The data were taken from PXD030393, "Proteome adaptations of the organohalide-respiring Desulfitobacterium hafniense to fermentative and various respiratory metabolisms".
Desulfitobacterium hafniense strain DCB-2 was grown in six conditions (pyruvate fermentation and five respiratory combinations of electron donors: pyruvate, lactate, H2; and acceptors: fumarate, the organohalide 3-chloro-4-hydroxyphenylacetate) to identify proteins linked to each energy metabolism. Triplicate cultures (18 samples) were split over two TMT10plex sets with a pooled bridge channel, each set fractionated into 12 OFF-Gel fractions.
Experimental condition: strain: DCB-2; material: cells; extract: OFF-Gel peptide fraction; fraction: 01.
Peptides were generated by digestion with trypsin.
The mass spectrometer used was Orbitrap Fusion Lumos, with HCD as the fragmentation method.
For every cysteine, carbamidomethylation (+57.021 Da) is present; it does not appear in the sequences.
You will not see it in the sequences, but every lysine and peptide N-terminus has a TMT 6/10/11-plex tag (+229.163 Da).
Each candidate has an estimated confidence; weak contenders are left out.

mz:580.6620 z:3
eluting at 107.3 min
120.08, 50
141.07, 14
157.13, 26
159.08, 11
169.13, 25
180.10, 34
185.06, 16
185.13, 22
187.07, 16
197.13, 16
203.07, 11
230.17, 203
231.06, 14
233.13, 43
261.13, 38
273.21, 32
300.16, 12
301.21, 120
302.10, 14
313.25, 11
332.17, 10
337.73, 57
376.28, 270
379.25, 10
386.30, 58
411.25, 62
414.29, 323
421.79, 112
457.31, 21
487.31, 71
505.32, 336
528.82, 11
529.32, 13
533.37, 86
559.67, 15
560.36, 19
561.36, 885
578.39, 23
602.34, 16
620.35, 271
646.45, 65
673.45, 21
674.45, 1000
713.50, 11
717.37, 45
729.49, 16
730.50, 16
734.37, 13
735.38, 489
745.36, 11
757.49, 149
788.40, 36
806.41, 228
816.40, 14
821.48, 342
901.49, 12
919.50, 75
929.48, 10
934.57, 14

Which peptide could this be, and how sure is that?
AIFLM(+15.99)LADDEK
How sure: 99%
Next best: -

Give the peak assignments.
120.08 -> imm(F), 157.13 -> LA-CO internal, 159.08 -> AD-CO internal, 185.13 -> LA internal, 187.07 -> AD internal, 203.07 -> DD-CO internal, 230.17 -> whole tag, 231.06 -> DD internal, 233.13 -> LM(+15.99)-CO internal, 261.13 -> LM(+15.99) internal, 273.21 -> a1, 300.16 -> LAD internal, 301.21 -> b1, 302.10 -> ADD internal, 332.17 -> M(+15.99)LA internal, 376.28 -> y1, 386.30 -> a2, 414.29 -> b2, 487.31 -> y2-H2O, 505.32 -> y2, 533.37 -> a3, 561.36 -> b3, 602.34 -> y3-H2O, 620.35 -> y3, 646.45 -> a4, 674.45 -> b4, 717.37 -> y4-H2O, 735.38 -> y4, 757.49 -> b5-CH4SO, 788.40 -> y5-H2O, 806.41 -> y5, 821.48 -> b5, 901.49 -> y6-H2O, 919.50 -> y6, 934.57 -> b6

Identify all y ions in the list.
y1, y2, y3, y4, y5 and y6.